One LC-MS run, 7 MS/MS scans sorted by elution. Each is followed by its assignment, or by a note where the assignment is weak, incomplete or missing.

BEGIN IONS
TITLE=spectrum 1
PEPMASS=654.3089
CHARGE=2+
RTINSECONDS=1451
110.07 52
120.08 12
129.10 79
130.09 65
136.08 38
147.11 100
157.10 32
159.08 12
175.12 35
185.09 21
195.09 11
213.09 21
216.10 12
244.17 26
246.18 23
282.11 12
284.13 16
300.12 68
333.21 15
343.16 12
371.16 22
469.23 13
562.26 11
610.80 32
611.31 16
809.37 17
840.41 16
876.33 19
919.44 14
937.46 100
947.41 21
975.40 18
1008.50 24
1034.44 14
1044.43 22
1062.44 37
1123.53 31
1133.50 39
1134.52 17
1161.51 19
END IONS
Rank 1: SPDAPGEEAVSVK, carrying a sodium ion in place of a proton (+21.982 Da) at an undetermined site
Est. probability: 0.90
Protein's organism: Triticum aestivum
Fragment annotation:
| m/z | ion |
|---|---|
| 129.10 | y1-H2O |
| 130.09 | y1-NH3 |
| 147.11 | y1 |
| 157.10 | a2 |
| 185.09 | b2 |
| 213.09 | int(PD) |
| 246.18 | y2 |
| 282.11 | b3-H2O |
| 284.13 | int(PDA) |
| 300.12 | b3 |
| 333.21 | y3 |
| 343.16 | a4 |
| 371.16 | b4 |
| 469.23 | y9++ |
| 562.26 | y11++ |
| 610.80 | y12++ |
| 840.41 | y8 |
| 876.33 | b9 |
| 937.46 | y9 |
| 947.41 | a10 |
| 975.40 | b10 |
| 1008.50 | y10 |
| 1044.43 | b11-H2O |
| 1062.44 | b11 |
| 1123.53 | y11 |
| 1133.50 | a12 |
| 1161.51 | b12 |

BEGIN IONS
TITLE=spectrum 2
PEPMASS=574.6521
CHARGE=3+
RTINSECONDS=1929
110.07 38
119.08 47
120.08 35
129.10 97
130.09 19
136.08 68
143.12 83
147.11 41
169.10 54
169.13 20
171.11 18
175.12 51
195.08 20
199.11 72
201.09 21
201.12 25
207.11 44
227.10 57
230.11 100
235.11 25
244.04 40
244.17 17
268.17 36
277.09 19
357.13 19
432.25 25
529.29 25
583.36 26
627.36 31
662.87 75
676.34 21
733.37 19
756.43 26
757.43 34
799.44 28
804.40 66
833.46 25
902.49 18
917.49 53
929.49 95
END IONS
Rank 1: GLPEPAVKPVWDREK picked at isotope +1
Est. probability: 0.99
Formula: C79H125N21O22
Calculated monoisotopic mass: 1719.9308 Da
Fragment annotation:
| m/z | ion |
|---|---|
| 129.10 | y1-H2O |
| 130.09 | y1-NH3 |
| 143.12 | a2 |
| 147.11 | y1 |
| 171.11 | b2 |
| 268.17 | b3 |
| 662.87 | y11++ |
| 733.37 | y5 |
| 929.49 | y7 |

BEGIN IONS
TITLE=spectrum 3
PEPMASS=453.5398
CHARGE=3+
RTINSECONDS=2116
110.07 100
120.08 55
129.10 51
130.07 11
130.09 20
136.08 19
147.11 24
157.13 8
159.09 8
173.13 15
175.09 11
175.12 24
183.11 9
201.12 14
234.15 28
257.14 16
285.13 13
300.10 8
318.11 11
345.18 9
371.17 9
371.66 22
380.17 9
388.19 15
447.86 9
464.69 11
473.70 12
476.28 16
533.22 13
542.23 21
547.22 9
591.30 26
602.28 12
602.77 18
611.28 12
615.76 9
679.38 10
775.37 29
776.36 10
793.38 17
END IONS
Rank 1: HFSVEGQLEFK, carrying a calcium ion in place of two protons (+37.947 Da) at an undetermined site
Est. probability: 0.40
Also possible: anything else 0.60
Fragment annotation:
| m/z | ion |
|---|---|
| 110.07 | imm(H) |
| 120.08 | imm(F) |
| 129.10 | y1-H2O |
| 130.09 | y1-NH3 |
| 147.11 | y1 |
| 257.14 | a2 |
| 285.13 | b2 |
| 447.86 | parent-NH3+++ |
| 533.22 | b9++ |
| 602.28 | y10-H2O++ |
| 602.77 | y10-NH3++ |
| 611.28 | y10++ |

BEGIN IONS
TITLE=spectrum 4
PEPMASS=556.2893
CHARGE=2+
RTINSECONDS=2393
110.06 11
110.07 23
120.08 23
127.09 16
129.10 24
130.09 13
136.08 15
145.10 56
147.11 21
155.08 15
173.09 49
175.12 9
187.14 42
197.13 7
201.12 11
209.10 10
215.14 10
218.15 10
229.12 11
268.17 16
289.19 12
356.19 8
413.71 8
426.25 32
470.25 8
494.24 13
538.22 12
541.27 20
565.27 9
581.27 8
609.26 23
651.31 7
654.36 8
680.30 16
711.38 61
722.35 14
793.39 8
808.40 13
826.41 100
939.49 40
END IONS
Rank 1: ATLDGLDHAAK
Est. probability: 0.99
Formula: C47H78N14O17
Calculated monoisotopic mass: 1110.5669 Da
Fragment annotation:
| m/z | ion |
|---|---|
| 110.07 | imm(H) |
| 129.10 | y1-H2O |
| 130.09 | y1-NH3 |
| 145.10 | a2 |
| 147.11 | y1 |
| 155.08 | b2-H2O |
| 173.09 | b2 |
| 187.14 | int(TL-CO) |
| 197.13 | int(TL-H2O) |
| 201.12 | y2-NH3 |
| 209.10 | int(HA) |
| 215.14 | int(TL) |
| 218.15 | y2 |
| 229.12 | int(LD) |
| 268.17 | b3-H2O |
| 289.19 | y3 |
| 356.19 | y7++ |
| 413.71 | y8++ |
| 426.25 | y4 |
| 470.25 | y9++ |
| 541.27 | y5 |
| 654.36 | y6 |
| 711.38 | y7 |
| 808.40 | y8-H2O |
| 826.41 | y8 |
| 939.49 | y9 |

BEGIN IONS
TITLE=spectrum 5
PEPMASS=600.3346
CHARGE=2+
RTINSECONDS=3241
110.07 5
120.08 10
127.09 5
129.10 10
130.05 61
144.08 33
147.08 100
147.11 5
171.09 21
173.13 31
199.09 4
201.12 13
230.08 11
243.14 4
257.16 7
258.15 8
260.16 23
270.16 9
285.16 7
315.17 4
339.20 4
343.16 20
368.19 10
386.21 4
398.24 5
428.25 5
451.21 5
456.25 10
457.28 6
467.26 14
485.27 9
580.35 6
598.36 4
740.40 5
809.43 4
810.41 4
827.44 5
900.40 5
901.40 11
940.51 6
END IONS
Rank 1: TVGAGVINN[+0.9840]IIQ
Est. probability: 0.55
Also possible: TVGAGVIN[+0.9840]NIIQ 0.40
Fragment annotation (top candidate):
| m/z | ion |
|---|---|
| 130.05 | y1-NH3 |
| 147.08 | y1 |
| 173.13 | a2 |
| 201.12 | b2 |
| 230.08 | int(NN[+0.9840]) |
| 243.14 | y2-NH3 |
| 258.15 | b3 |
| 260.16 | y2 |
| 285.16 | int(VGAG) |
| 343.16 | int(INN[+0.9840]) |
| 368.19 | b5-H2O |
| 386.21 | b5 |
| 456.25 | int(INN[+0.9840]I) |
| 457.28 | a6 |
| 467.26 | b6-H2O |
| 485.27 | b6 |
| 580.35 | b7-H2O |
| 598.36 | b7 |
| 809.43 | b9-H2O |
| 810.41 | b9-NH3 |
| 827.44 | b9 |
| 940.51 | b10 |

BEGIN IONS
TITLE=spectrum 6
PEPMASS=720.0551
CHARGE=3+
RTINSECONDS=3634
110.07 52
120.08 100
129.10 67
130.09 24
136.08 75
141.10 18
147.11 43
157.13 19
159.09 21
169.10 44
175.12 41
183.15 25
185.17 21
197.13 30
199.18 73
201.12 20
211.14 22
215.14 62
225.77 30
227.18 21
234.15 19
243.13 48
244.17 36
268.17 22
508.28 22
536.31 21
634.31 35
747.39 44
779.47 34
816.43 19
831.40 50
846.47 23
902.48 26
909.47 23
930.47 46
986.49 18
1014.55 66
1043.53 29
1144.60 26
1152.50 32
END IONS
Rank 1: unidentified

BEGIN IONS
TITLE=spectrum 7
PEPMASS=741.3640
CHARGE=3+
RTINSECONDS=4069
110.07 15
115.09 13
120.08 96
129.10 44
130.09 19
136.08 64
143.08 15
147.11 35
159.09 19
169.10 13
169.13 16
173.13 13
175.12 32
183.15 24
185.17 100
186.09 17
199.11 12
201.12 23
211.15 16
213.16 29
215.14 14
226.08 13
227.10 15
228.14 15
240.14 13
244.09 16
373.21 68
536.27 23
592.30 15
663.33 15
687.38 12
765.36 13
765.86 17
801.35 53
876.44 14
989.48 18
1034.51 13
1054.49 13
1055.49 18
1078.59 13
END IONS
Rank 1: AGDDPVTAFIASAEAAAAGAESTK picked at isotope +1
Est. probability: 0.60
Also possible: anything else 0.40
Fragment annotation:
| m/z | ion |
|---|---|
| 120.08 | imm(F) |
| 129.10 | y1-H2O |
| 130.09 | y1-NH3 |
| 147.11 | y1 |
| 159.09 | y3-H2O++ |
| 226.08 | b3-H2O |
| 244.09 | b3 |
| 592.30 | y6 |
| 663.33 | y7 |
| 876.44 | y10 |

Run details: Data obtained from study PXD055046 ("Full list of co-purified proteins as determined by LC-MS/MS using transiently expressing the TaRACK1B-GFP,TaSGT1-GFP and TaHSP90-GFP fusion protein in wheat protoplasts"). The sample comes from Triticum aestivum. GFP-tagged wheat proteins TaRACK1B, TaSGT1 and TaHSP90 were transiently expressed in wheat protoplasts and immunoprecipitated to identify their co-purifying interacting proteins by LC-MS/MS. Each run holds the pull-down of one bait protein. Experimental condition: material: protoplasts; genotype: transient expression of TaSGT1-GFP; treatment: bait TaSGT1-GFP; time: 16 h after transfection; extract: immunoprecipitation eluate. The proteins underwent trypsin digestion. Fragmented by HCD.